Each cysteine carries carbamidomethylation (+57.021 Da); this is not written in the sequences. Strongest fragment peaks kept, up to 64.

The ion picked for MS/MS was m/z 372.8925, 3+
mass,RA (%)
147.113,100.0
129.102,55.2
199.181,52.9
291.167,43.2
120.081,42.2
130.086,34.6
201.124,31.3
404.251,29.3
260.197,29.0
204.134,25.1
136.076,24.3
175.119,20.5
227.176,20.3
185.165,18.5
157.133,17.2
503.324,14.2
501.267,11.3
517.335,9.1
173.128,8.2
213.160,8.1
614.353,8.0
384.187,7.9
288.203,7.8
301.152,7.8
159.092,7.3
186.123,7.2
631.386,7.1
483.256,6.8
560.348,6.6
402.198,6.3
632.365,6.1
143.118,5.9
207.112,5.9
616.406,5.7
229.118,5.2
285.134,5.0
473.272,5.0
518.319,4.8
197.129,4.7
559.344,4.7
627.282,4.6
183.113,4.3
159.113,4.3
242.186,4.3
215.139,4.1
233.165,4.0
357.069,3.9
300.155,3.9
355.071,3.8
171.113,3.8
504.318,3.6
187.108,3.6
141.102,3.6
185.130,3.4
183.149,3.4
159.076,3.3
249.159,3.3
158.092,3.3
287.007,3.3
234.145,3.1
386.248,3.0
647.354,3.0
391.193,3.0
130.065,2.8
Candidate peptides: {"KGDTVLVLSGK": "99%"}
Elemental formula: C49H89N13O16; Backbone bonds with an ion: 9 of 10; Observed mass: 1115.656 Da; Order not shown by the fragments: K1-G2
Fragment assignments: y1-H2O (129.10); y1-NH3 (130.09); y1 (147.11); b2 (186.12); y2-NH3 (187.11); y2 (204.13); y3 (291.17); b3 (301.15); b4-H2O (384.19); b4 (402.20); y4 (404.25); a5 (473.27); b5-H2O (483.26); b5 (501.27); y5 (503.32); b6 (614.35); y6 (616.41)

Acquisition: For digestion, trypsin was used. Precursors were fragmented using HCD; instrument: Q Exactive HF.